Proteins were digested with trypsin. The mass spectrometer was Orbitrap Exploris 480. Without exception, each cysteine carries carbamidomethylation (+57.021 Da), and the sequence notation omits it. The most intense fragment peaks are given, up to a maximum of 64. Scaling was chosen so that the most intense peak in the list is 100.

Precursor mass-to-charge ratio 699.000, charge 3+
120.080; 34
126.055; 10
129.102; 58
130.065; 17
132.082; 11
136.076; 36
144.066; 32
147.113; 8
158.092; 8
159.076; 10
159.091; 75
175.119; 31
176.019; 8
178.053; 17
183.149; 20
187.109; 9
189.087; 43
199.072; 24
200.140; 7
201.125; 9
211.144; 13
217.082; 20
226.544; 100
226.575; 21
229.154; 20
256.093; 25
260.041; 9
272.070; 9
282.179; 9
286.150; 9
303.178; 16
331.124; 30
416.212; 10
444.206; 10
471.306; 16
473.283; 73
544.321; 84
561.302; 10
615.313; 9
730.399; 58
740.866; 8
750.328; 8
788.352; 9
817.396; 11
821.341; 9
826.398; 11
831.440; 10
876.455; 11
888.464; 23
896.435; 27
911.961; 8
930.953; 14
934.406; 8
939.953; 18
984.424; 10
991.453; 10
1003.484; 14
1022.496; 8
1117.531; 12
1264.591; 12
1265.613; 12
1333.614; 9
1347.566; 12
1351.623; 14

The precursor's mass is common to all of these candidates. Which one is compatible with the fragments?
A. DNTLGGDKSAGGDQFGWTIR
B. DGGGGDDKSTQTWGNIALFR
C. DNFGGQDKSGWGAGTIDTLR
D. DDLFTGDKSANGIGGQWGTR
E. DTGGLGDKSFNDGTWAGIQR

E, peptide DTGGLGDKSFNDGTWAGIQR.

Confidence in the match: very strong, 99%
Assigned peaks: 175.119 is y1; 303.178 is y2; 473.283 is y4; 544.321 is y5; 730.399 is y6; 831.440 is y7; 888.464 is y8; 1003.484 is y9; 1117.531 is y10; 1264.591 is y11; 1351.623 is y12; 826.398 is y15^2; 939.953 is y18^2; 217.082 is b2; 331.124 is b4; 444.206 is b5; 158.092 is y1-NH3; 286.150 is y2-NH3; 1333.614 is y12-H2O; 817.396 is y15-H2O^2; 930.953 is y18-H2O^2; 199.072 is b2-H2O; 256.093 is b3-H2O; 1347.566 is b14-H2O; 189.087 is a2; 416.212 is a5; 159.076 is int(TG); 120.080 is Imm-F; 159.091 is Imm-W